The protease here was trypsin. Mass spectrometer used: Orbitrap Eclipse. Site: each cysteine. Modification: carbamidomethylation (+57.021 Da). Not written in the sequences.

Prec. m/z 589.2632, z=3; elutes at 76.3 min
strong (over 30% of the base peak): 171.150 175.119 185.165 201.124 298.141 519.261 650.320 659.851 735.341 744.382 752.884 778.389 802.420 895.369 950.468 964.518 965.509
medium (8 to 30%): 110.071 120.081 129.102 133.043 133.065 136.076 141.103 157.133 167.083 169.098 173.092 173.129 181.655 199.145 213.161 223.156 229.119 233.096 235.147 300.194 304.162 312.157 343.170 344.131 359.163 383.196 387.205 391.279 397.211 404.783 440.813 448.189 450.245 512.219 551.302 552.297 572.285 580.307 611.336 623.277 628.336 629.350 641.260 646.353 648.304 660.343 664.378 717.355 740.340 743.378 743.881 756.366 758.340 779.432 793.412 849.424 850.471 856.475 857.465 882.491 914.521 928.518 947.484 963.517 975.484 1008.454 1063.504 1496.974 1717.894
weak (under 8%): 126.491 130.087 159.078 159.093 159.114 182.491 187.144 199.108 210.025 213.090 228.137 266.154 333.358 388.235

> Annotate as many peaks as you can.
y1 at 175.119, y2 at 304.162, y4 at 519.261, y5 at 648.304, y6 at 735.341, y7 at 895.369, y7^2 at 448.189, y8 at 1008.454, b7 at 758.340, y6-H2O^2 at 359.163, b3-H2O at 344.131, b5-H2O at 512.219, b6-H2O at 641.260, b7-H2O at 740.340, a2 at 233.096, int. PAE at 298.141, int. PAEV at 397.211

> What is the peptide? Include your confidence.
1. EMTPAEVLCSESQER (99%)
Likely co-fragmented peptide: DLTAQMMAAAR (2+), giving b2 at 229.119, y4 at 388.235, y6 at 650.320, y8 at 849.424, y9 at 950.468